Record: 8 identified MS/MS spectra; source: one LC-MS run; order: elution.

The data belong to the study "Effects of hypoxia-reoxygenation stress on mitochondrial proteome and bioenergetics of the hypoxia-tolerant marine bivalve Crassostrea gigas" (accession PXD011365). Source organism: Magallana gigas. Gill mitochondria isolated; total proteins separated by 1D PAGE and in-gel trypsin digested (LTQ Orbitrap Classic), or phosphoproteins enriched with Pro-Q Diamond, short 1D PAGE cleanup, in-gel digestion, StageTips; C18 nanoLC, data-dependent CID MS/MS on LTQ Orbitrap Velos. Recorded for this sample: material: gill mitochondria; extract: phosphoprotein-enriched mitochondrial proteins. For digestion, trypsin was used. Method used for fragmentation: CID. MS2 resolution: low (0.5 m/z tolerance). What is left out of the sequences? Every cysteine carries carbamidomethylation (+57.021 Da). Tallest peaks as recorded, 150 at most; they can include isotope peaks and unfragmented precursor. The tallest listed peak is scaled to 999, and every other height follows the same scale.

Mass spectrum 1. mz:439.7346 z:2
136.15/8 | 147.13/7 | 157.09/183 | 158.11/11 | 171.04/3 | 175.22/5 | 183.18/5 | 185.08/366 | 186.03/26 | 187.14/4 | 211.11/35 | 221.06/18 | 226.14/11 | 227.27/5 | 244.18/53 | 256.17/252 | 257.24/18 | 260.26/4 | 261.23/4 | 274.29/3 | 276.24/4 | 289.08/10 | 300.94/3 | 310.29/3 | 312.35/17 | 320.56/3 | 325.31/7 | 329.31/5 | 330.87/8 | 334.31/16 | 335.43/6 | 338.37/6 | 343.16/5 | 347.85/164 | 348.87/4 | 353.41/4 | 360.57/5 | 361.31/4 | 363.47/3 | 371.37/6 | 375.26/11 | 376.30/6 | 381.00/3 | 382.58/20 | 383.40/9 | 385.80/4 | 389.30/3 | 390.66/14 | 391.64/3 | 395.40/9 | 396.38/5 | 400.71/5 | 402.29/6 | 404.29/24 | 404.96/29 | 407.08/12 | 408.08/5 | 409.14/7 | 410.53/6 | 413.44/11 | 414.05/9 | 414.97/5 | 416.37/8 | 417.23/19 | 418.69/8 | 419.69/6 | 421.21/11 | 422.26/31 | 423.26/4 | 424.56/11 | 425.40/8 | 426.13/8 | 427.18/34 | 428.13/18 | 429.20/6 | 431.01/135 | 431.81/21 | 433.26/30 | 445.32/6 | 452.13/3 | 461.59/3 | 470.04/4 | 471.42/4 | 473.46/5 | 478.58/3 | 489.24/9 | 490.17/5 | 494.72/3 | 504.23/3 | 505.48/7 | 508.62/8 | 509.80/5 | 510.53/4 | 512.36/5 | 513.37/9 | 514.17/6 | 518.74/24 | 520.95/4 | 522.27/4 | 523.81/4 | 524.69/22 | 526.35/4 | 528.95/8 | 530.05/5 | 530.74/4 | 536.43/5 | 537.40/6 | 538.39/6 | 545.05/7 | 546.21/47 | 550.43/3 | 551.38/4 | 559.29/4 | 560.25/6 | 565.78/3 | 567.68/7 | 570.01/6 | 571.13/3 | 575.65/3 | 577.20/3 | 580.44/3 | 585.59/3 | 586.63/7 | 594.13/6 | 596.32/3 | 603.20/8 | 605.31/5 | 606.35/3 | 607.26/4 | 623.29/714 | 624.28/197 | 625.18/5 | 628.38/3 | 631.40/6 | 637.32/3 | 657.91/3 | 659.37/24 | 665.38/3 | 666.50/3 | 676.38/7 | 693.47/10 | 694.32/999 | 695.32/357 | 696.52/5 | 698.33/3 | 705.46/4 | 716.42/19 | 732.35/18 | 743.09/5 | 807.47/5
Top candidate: ALAPSYEK
Certainty: very strong
Monoisotopic mass: 877.4545 Da
Identified fragments: 623.29 -> y5, 694.32 -> y6, 347.85 -> y6^2, 404.29 -> y7^2, 185.08 -> b2, 256.17 -> b3, 157.09 -> a2, 431.01 -> parent-18^2, 624.28 -> y5+i, 695.32 -> y6+i

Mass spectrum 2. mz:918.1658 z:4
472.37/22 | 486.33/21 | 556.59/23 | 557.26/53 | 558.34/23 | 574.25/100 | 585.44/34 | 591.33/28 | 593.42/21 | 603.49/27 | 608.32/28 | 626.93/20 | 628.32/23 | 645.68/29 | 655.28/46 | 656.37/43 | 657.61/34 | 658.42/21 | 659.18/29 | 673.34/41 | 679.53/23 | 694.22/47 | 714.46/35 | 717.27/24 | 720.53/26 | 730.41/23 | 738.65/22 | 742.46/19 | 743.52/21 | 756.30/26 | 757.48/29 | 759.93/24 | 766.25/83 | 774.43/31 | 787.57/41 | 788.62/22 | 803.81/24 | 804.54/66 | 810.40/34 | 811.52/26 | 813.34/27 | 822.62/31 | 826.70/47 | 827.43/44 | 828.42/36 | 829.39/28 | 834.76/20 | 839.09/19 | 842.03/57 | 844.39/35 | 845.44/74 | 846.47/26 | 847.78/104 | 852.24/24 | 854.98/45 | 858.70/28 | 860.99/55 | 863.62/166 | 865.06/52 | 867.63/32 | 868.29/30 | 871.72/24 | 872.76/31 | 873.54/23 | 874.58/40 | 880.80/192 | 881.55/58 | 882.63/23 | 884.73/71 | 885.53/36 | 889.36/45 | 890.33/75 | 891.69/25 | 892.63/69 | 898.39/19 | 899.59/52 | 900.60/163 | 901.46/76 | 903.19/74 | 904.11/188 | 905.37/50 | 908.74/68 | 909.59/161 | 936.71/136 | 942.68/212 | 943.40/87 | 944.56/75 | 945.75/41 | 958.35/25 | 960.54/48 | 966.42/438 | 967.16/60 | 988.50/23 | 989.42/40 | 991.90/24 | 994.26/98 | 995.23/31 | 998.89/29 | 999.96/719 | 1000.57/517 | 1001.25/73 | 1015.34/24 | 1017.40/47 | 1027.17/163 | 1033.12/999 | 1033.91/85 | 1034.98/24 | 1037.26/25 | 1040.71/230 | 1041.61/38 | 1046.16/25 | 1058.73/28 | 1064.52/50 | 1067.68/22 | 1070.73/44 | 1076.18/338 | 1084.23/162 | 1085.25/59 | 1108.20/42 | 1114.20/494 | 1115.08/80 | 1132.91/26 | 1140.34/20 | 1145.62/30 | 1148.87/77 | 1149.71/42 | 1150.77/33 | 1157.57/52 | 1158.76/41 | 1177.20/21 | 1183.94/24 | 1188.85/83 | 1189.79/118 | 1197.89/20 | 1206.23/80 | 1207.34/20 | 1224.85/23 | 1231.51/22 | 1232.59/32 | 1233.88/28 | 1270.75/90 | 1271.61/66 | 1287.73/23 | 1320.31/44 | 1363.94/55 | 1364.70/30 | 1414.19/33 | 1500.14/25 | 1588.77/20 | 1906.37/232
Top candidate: DSQNEVTAVSVEDESPSQGHTQGHTETPEPVYSK
Certainty: very strong
Monoisotopic mass: 3668.6350 Da
Identified fragments: 593.42 -> y5, 1287.73 -> y11, 1040.71 -> y19^2, 1084.23 -> y20^2, 766.25 -> y21^3, 1270.75 -> y23^2, 847.78 -> y23^3, 880.80 -> y24^3, 909.59 -> y25^3, 942.68 -> y26^3, 966.42 -> y27^3, 999.96 -> y28^3, 1033.12 -> y29^3, 1076.18 -> y30^3, 1114.20 -> y31^3, 574.25 -> b5, 673.34 -> b6, 774.43 -> b7, 845.44 -> b8, 943.40 -> b18-18^2 or b18-17^2, 846.47 -> b8+i

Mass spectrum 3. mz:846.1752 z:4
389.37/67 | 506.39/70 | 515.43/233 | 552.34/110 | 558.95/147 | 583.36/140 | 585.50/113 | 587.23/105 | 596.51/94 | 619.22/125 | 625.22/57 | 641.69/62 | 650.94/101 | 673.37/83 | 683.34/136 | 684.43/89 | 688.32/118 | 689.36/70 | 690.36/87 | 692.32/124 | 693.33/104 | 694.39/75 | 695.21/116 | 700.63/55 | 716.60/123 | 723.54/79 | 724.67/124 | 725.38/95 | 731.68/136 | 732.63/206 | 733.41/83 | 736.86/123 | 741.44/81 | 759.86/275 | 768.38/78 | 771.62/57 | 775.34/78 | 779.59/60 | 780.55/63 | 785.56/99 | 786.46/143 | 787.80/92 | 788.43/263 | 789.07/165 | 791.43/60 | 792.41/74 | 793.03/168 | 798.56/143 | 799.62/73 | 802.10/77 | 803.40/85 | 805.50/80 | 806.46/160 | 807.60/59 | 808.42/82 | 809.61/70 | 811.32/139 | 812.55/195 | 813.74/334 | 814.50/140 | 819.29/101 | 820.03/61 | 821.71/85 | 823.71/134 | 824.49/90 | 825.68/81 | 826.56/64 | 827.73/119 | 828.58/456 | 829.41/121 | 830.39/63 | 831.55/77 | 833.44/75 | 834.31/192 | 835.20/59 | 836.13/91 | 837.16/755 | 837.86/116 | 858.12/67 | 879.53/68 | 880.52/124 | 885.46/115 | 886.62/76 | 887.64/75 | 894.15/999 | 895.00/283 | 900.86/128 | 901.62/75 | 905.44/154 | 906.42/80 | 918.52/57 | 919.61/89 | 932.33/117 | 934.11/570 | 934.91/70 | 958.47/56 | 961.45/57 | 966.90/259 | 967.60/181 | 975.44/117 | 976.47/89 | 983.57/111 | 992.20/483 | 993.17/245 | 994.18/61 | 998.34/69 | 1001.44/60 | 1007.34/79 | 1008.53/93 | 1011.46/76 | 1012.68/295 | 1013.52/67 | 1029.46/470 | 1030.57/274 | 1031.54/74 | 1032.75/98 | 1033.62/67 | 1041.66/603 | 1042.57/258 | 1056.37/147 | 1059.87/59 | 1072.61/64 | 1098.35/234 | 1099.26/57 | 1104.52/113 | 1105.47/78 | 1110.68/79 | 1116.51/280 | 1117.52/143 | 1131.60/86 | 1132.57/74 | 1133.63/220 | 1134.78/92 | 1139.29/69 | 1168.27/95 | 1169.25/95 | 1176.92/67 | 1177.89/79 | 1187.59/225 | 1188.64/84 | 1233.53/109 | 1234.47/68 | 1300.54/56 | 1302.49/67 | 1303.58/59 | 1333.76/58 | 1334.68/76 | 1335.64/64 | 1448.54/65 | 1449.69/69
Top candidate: TNMHVVEFSEERNNVPVVLASPEDGKVQEK
Certainty: very strong
Monoisotopic mass: 3380.6671 Da
Identified fragments: 688.32 -> y6, 803.40 -> y7, 932.33 -> y8, 1029.46 -> y9, 1116.51 -> y10, 1187.59 -> y11, 1300.54 -> y12, 798.56 -> y15^2, 1104.52 -> y20^2, 934.11 -> y25^3, 1449.69 -> y26^2, 583.36 -> b5, 811.32 -> b7, 958.47 -> b8, 894.15 -> b15^2, 992.20 -> b17^2, 1041.66 -> b18^2, 1133.63 -> b20^2, 1011.46 -> y9-18, 689.36 -> y6+i, 1030.57 -> y9+i, 1117.52 -> y10+i, 1188.64 -> y11+i

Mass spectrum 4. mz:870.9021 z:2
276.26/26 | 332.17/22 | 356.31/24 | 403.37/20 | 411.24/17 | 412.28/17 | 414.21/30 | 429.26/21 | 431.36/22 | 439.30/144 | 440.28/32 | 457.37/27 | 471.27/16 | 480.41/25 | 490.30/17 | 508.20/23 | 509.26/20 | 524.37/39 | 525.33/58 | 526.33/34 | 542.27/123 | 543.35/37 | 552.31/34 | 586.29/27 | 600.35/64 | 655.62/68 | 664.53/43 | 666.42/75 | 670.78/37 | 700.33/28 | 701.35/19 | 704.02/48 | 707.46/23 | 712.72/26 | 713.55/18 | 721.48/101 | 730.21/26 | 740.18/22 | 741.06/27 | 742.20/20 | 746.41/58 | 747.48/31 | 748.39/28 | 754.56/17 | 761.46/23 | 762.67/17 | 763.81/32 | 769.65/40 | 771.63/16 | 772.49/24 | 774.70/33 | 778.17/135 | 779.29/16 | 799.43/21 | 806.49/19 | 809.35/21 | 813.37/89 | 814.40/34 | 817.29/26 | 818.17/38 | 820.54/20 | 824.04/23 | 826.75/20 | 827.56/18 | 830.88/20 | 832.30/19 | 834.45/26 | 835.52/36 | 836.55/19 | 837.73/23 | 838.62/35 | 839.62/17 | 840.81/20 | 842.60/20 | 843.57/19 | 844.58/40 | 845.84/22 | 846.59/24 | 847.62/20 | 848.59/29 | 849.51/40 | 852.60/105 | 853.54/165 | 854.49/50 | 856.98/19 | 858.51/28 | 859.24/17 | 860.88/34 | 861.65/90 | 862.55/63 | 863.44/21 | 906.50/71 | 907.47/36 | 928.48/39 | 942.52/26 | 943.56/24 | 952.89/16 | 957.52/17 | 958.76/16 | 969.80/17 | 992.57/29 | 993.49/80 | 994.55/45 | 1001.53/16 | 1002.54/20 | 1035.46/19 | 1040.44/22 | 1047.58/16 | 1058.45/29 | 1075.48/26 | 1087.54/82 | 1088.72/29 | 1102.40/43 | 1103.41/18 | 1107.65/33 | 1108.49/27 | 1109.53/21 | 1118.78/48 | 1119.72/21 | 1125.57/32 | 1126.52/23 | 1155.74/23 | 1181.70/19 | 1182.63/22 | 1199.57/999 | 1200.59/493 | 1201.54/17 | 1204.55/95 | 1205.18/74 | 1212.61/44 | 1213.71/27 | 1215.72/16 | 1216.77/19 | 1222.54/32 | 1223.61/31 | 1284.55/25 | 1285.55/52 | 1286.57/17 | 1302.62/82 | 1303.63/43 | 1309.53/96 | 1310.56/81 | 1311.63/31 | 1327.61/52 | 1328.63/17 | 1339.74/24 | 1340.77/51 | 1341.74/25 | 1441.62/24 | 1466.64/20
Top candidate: GEINQPCEFNIYTR
Certainty: very strong
Monoisotopic mass: 1739.7937 Da
Identified fragments: 276.26 -> y2, 439.30 -> y3, 552.31 -> y4, 666.42 -> y5, 813.37 -> y6, 942.52 -> y7, 1199.57 -> y9, 1327.61 -> y10, 1441.62 -> y11, 721.48 -> y11^2, 778.17 -> y12^2, 414.21 -> b4, 542.27 -> b5, 799.43 -> b7, 928.48 -> b8, 1075.48 -> b9, 1302.62 -> b11, 1309.53 -> y10-18, 525.33 -> b5-17, 1058.45 -> b9-17, 1284.55 -> b11-18, 1285.55 -> b11-17, 861.65 -> parent-18^2, 440.28 -> y3+i, 543.35 -> b5+i, 814.40 -> y6+i, 1200.59 -> y9+i, 1286.57 -> b11-17+i, 1303.63 -> b11+i, 1328.63 -> y10+i

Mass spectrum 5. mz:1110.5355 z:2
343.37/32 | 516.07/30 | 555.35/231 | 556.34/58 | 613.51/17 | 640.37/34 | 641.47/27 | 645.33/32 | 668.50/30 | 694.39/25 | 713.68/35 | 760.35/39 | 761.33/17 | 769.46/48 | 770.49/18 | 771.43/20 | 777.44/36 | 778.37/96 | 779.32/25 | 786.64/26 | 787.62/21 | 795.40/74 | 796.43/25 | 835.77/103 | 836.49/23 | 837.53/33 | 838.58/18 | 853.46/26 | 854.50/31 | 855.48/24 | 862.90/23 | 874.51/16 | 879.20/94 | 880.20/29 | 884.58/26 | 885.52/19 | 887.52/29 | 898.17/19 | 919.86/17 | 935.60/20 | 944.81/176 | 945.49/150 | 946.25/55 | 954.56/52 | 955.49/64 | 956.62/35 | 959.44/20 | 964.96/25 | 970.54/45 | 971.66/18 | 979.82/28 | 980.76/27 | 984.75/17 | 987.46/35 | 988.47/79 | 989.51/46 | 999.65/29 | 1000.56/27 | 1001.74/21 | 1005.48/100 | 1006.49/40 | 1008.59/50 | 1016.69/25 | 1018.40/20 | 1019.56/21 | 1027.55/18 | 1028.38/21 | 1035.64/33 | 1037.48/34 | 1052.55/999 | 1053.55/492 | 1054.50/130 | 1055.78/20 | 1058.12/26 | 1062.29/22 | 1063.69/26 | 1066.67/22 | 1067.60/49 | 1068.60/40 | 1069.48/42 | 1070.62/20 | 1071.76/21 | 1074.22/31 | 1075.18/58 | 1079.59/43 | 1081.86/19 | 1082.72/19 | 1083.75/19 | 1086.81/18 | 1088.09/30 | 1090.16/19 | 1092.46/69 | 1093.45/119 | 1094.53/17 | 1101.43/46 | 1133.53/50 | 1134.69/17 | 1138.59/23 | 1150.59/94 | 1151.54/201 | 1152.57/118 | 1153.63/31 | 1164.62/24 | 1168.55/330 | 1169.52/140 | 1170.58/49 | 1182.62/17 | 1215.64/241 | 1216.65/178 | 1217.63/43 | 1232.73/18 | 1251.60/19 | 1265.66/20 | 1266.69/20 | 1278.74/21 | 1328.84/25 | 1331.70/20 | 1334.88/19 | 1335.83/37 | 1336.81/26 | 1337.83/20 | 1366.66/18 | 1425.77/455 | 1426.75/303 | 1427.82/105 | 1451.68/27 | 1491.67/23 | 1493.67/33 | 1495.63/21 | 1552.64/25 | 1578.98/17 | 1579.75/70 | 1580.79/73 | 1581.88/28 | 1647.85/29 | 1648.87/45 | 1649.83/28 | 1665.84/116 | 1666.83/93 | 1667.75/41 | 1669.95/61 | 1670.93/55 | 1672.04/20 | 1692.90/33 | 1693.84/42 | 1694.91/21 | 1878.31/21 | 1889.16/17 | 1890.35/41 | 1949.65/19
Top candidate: FNSDSPFPLYPGETLPDAPR
Certainty: very strong
Monoisotopic mass: 2219.0535 Da
Source protein: Major vault protein (A0A8W8JDU6)
Identified fragments: 343.37 -> y3, 555.35 -> y5, 668.50 -> y6, 769.46 -> y7, 955.49 -> y9, 1052.55 -> y10, 1215.64 -> y11, 1425.77 -> y13, 1669.95 -> y15, 835.77 -> y15^2, 879.20 -> y16^2, 795.40 -> b7, 1005.48 -> b9, 1168.55 -> b10, 1265.66 -> b11, 1451.68 -> b13, 1552.64 -> b14, 1665.84 -> b15, 1035.64 -> y10-17, 777.44 -> b7-18, 778.37 -> b7-17, 987.46 -> b9-18, 988.47 -> b9-17, 1150.59 -> b10-18, 1151.54 -> b10-17, 1647.85 -> b15-18, 1648.87 -> b15-17, 556.34 -> y5+i, 770.49 -> y7+i, 779.32 -> b7-17+i, 796.43 -> b7+i, 956.62 -> y9+i, 989.51 -> b9-17+i, 1006.49 -> b9+i, 1053.55 -> y10+i, 1152.57 -> b10-17+i, 1169.52 -> b10+i, 1216.65 -> y11+i, 1426.75 -> y13+i, 1649.83 -> b15-17+i, 1666.83 -> b15+i, 1670.93 -> y15+i

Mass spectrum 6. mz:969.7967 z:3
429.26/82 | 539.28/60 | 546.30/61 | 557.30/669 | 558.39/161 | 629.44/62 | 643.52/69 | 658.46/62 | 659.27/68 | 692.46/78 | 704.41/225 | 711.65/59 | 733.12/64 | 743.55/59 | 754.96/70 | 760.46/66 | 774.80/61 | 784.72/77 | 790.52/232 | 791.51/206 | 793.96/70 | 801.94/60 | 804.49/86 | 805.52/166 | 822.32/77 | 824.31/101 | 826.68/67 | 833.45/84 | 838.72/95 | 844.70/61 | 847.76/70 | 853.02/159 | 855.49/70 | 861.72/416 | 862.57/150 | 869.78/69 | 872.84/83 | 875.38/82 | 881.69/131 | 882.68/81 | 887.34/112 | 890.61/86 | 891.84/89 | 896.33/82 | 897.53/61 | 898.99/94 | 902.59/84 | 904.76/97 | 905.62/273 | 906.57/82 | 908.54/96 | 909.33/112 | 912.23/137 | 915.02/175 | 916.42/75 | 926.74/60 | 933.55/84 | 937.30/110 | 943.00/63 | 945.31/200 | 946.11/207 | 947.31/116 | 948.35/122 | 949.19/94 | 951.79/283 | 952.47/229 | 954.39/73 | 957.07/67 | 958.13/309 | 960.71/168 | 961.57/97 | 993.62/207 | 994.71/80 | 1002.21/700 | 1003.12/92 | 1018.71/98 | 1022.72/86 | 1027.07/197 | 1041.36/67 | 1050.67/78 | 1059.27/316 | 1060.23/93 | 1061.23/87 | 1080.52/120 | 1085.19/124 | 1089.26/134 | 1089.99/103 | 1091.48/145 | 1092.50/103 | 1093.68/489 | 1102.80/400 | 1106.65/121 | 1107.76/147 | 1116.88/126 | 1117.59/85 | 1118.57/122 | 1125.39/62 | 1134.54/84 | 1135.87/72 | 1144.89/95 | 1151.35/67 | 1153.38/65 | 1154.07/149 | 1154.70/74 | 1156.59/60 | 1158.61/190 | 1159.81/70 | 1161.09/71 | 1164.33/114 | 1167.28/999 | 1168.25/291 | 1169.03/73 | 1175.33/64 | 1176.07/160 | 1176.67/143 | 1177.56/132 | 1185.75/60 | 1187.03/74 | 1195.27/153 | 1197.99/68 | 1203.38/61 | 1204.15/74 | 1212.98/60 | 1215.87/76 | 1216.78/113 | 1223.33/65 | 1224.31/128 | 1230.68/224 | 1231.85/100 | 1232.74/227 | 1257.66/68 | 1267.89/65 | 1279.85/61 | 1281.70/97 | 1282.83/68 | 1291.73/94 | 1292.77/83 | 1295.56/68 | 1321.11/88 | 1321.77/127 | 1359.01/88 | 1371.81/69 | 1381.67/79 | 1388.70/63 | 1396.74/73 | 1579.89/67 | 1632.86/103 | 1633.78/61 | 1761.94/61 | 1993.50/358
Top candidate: [Acetyl]-MDTSSIITQVNRDEEQLNSFPPSEK
Certainty: very strong
Monoisotopic mass: 2906.3604 Da
Identified fragments: 557.30 -> y5, 704.41 -> y6, 905.62 -> y8, 1018.71 -> y9, 760.46 -> y13^2, 838.72 -> y14^2, 945.31 -> y16^2, 790.52 -> b7, 1118.57 -> b10, 1232.74 -> b11, 1388.70 -> b12, 1632.86 -> b14, 1761.94 -> b15, 881.69 -> b15^2, 1002.21 -> b17^2, 1059.27 -> b18^2, 1102.80 -> b19^2, 1176.07 -> b20^2, 1257.66 -> y11-18, 546.30 -> b5-18, 1093.68 -> b19-18^2, 1167.28 -> b20-18^2, 558.39 -> y5+i, 906.57 -> y8+i, 1633.78 -> b14+i

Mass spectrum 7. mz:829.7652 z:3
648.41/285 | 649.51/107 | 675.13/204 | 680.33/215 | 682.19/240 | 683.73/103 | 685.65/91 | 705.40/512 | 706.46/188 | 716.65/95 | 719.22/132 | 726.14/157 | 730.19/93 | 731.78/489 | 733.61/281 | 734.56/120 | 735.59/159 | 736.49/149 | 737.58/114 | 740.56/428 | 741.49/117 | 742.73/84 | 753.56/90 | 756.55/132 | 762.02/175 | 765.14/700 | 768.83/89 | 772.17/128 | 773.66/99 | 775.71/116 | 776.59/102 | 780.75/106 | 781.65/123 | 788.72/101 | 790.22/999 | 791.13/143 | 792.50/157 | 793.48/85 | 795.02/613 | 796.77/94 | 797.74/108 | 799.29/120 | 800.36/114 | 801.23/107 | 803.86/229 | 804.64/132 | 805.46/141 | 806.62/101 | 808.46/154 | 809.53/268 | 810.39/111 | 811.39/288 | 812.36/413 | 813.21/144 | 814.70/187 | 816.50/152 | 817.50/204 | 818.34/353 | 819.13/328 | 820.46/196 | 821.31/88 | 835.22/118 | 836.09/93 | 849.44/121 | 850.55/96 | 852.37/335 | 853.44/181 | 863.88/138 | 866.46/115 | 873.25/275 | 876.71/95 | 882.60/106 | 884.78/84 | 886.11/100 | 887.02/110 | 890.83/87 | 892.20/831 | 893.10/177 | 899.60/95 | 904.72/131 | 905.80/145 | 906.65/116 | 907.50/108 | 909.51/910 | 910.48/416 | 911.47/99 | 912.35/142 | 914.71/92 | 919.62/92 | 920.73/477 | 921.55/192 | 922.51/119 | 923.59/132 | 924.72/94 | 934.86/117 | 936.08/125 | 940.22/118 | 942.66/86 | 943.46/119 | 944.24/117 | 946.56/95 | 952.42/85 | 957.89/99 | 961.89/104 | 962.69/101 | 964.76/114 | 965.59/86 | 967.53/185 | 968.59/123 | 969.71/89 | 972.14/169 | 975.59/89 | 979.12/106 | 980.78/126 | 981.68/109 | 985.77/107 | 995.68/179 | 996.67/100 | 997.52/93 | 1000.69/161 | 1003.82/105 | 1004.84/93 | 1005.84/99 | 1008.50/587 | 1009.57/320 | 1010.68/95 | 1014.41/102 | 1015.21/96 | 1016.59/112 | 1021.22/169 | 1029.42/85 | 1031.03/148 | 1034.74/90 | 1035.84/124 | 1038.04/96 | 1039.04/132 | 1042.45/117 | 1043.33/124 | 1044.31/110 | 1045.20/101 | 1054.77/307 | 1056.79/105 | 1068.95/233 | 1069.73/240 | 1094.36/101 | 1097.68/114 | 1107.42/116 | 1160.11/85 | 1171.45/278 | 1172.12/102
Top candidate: IPGIHVYGDPLMSVVGFGPAEGFK
Certainty: very strong
Monoisotopic mass: 2486.2668 Da
Identified fragments: 648.41 -> y6, 705.40 -> y7, 852.37 -> y8, 909.51 -> y9, 1008.50 -> y10, 740.56 -> b14^2, 790.22 -> b15^2, 818.34 -> b16^2, 892.20 -> b17^2, 920.73 -> b18^2, 649.51 -> y6+i, 706.46 -> y7+i, 853.44 -> y8+i, 910.48 -> y9+i, 1009.57 -> y10+i

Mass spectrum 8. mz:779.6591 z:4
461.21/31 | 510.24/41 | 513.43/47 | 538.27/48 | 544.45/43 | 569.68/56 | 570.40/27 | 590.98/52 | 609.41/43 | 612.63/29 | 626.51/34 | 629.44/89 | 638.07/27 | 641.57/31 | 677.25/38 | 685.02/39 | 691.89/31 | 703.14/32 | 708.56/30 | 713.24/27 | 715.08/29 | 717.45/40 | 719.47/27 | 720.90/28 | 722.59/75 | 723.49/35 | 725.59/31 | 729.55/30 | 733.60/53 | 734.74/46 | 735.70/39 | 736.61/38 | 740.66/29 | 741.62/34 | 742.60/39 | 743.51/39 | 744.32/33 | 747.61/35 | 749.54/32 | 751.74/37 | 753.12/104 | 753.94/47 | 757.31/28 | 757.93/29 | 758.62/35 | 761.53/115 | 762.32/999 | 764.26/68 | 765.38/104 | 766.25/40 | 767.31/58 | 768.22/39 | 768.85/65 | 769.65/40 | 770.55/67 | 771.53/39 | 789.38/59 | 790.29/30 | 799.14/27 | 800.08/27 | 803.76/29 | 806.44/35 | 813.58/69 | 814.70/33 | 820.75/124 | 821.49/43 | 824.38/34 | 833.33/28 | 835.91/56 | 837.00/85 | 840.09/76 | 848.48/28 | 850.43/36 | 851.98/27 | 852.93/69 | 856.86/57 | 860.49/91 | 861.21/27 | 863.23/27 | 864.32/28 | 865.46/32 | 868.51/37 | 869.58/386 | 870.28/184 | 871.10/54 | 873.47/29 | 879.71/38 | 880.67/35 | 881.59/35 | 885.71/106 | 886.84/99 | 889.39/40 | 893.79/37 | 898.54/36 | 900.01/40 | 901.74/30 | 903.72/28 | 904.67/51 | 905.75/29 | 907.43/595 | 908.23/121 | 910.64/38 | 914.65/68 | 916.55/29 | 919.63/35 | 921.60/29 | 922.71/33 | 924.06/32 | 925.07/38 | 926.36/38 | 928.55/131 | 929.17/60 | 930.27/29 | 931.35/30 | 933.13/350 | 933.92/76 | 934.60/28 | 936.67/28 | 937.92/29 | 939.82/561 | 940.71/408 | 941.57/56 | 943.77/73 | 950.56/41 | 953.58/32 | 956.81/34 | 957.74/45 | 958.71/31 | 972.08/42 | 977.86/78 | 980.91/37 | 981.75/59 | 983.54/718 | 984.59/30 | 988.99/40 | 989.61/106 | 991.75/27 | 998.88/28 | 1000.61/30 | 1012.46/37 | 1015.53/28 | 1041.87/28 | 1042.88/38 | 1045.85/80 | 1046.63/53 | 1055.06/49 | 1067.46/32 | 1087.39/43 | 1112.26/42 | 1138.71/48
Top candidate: APEVLFRPDLIGEEYEGIHEVLAYSIR
Certainty: very strong
Monoisotopic mass: 3114.6026 Da
Identified fragments: 538.27 -> y4, 821.49 -> y7, 950.56 -> y8, 933.13 -> y16^2, 989.61 -> y17^2, 820.75 -> y21^3, 869.58 -> y22^3, 907.43 -> y23^3, 983.54 -> y25^3, 510.24 -> b5, 860.49 -> b23^3, 629.44 -> y11^2 or a6